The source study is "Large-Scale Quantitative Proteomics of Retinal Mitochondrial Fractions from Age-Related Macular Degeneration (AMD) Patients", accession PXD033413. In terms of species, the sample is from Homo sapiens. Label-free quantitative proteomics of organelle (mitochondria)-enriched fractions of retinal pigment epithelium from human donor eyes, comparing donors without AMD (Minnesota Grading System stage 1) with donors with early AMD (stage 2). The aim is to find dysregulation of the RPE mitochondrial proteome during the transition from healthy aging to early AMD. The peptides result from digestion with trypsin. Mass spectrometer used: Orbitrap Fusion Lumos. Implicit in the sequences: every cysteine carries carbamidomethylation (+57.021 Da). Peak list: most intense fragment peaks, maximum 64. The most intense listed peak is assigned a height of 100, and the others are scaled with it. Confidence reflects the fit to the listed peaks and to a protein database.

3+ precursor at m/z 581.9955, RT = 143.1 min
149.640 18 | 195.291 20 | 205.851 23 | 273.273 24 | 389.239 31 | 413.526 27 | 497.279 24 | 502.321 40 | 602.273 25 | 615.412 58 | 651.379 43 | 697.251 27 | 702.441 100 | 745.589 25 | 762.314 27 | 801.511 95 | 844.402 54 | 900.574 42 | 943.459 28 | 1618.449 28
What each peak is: 389.239 = y3 | 502.321 = y4 | 602.273 = b5 | 615.412 = y5 | 702.441 = y6 | 801.511 = y7 | 844.402 = b7 | 900.574 = y8 | 943.459 = b8
Match: MKNPMLEVVSLLLEK (0.99)
PTMs: none
Formula: C78H138N18O22S2
Calculated mass: 1742.9675 Da
Precursor error: -1.6 ppm
Organism: Homo sapiens
Observed mass: 1742.965 Da
Order not shown by the fragments: M1-M5, L6-E7, L13-K15